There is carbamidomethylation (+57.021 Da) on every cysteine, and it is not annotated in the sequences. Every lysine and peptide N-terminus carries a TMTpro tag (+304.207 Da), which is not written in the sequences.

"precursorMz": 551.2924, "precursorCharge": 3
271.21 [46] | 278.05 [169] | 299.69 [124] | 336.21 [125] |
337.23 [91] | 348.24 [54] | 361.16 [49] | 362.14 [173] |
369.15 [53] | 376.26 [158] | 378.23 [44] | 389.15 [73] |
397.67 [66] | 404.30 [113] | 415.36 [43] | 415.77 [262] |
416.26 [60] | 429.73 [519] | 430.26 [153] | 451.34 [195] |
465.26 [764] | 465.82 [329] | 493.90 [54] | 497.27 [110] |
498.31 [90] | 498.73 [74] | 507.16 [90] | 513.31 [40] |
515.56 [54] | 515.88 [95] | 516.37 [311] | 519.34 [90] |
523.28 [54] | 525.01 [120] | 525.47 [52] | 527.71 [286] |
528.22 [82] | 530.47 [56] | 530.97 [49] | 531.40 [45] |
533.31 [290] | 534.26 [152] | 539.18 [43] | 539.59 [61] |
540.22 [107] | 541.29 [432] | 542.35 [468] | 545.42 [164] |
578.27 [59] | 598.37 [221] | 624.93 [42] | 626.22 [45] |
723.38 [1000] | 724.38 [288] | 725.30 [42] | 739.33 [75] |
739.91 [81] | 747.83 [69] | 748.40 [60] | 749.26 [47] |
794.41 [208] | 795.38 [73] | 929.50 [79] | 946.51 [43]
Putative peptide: VHGPYAPEQGHR
Confidence in the match: very high, 99%
Not ruled out: none
Elemental formula: C67[13C]7H111N21[15N]2O20
Error: +0.1 ppm
Cleavages seen: 10 of 11
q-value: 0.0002
Protein's organism: Streptomyces formicae
Stretches of unproven order: G10-H11
What each peak is: 723.38 y6 | 465.26 b6++ | 429.73 b5++ | 541.29 b2 | 724.38 y6 13C | 527.71 y9++ | 598.37 b3 | 794.41 y7 | 362.14 y6++ | 545.42 prec-H2O+++ | 376.26 a1 | 299.69 b3++ | 404.30 b1 | 497.27 y4 | 929.50 b6 | 739.33 b11++ | 795.38 y7 13C | 397.67 y7++ | 578.27 b8++ | 348.24 b4++ | 369.15 y3 | 271.21 b2++ | 626.22 y5 | 624.93 y11++

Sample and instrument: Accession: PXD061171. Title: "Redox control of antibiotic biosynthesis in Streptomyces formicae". The sample was obtained from Streptomyces formicae. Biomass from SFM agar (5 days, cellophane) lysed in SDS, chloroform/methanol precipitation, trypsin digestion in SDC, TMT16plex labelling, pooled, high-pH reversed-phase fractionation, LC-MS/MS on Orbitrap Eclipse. Conditions of this sample: material: whole-cell biomass; medium: SFM agar; time: 5 days growth. The digest was prepared with trypsin. The instrument was Orbitrap Eclipse, and the fragmentation method was CID. Fragment tolerance: 0.5 m/z.